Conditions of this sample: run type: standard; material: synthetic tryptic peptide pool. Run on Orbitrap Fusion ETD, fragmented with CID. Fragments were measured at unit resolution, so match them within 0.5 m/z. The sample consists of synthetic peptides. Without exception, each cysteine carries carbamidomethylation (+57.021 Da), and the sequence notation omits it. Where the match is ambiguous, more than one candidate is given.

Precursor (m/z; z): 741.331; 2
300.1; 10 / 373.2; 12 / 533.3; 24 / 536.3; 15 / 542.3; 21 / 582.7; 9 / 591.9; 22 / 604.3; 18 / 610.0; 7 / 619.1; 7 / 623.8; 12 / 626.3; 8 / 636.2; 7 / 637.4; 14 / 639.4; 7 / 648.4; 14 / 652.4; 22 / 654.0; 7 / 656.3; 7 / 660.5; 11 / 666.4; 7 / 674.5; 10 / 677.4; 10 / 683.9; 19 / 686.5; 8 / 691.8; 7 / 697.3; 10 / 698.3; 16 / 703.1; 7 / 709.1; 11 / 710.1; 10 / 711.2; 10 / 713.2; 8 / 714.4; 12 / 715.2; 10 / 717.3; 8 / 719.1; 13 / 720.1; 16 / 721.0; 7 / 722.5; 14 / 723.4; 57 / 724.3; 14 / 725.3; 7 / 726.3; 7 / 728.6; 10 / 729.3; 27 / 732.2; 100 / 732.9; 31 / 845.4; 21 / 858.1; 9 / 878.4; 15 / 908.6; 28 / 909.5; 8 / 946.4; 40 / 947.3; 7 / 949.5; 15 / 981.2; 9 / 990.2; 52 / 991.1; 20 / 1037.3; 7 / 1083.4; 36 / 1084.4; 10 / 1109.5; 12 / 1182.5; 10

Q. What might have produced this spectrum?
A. DAIVHTLQACHGC, 90%

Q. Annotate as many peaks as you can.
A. 300.1 b3+, 373.2 y3+, 533.3 y4+, 536.3 b5+, 542.3 y9++, 591.9 y10++, 604.3 y5+, 637.4 b6+, 639.4 y11-H2O++, 648.4 y11++, 652.4 b12++, 683.9 y12++, 732.2 y6+, 845.4 y7+, 878.4 b8+, 946.4 y8+, 947.3 y8+ isotope, 949.5 b9+, 1083.4 y9+, 1084.4 y9+ isotope, 1109.5 b10+, 1182.5 y10+

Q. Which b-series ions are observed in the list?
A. b3, b5, b6, b8, b9, b10 and b12.

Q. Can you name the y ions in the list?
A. y3, y4, y5, y6, y7, y8, y9, y10, y11 and y12.